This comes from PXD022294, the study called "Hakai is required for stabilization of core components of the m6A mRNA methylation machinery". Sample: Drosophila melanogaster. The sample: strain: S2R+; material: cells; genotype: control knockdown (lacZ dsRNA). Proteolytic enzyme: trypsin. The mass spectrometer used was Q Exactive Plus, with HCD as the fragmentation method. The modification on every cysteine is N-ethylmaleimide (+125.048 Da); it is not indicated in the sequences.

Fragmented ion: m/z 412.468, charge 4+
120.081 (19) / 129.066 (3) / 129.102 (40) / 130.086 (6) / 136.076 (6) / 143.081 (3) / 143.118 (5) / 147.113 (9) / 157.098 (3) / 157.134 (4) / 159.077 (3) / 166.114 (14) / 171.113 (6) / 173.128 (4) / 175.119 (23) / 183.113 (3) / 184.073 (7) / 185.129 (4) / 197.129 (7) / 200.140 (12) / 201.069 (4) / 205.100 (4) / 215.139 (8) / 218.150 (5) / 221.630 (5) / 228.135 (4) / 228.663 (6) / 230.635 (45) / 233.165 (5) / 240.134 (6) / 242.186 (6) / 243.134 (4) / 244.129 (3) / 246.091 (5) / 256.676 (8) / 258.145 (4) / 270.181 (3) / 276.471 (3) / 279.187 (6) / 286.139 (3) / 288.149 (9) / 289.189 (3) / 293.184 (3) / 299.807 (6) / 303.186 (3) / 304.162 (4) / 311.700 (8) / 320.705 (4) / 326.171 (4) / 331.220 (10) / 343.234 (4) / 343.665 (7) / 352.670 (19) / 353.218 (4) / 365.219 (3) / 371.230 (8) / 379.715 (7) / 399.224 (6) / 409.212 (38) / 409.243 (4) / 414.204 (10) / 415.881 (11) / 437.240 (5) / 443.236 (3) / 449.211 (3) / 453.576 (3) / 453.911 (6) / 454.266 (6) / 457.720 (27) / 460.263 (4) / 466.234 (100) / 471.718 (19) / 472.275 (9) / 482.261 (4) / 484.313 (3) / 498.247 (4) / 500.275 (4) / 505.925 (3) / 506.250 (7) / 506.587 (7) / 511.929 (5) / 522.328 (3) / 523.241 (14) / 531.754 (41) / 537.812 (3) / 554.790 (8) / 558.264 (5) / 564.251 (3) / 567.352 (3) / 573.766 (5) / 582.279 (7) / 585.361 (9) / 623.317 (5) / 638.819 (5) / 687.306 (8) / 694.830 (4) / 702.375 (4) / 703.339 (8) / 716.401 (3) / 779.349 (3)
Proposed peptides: {"IKELTMNIEDERR": 0.99}
Monoisotopic mass: 1645.8458 Da
Intensity explained: 59%
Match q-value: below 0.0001
Precursor neutral mass: 1645.843 Da
Order not shown by the fragments: none
What each peak is:
166.114 → y2++
175.119 → y1+
197.129 → LT-H2O internal
200.140 → NI-CO internal
215.139 → LT internal
221.630 → y3-H2O++
228.135 → NI internal
230.635 → y3++
240.134 → KE-H2O internal
242.186 → b2+
243.134 → EL internal
246.091 → MN internal
258.145 → KE internal
288.149 → y4++
293.184 → b5++
331.220 → y2+
343.234 → a3+
343.665 → y5-H2O++
352.670 → y5++
353.218 → b3-H2O+
371.230 → b3+
409.212 → y6++
443.236 → y3-NH3+
457.720 → y7-NH3++
460.263 → y3+
466.234 → y7++
472.275 → KELT internal
484.313 → b4+
511.929 → y12+++
523.241 → y8-NH3++
531.754 → y8++
558.264 → y4-NH3+
567.352 → b5-H2O+
573.766 → y9-NH3++
582.279 → y9++
585.361 → b5+
638.819 → y10++
687.306 → y5-NH3+
694.830 → y11-NH3++
703.339 → y11++
716.401 → b6+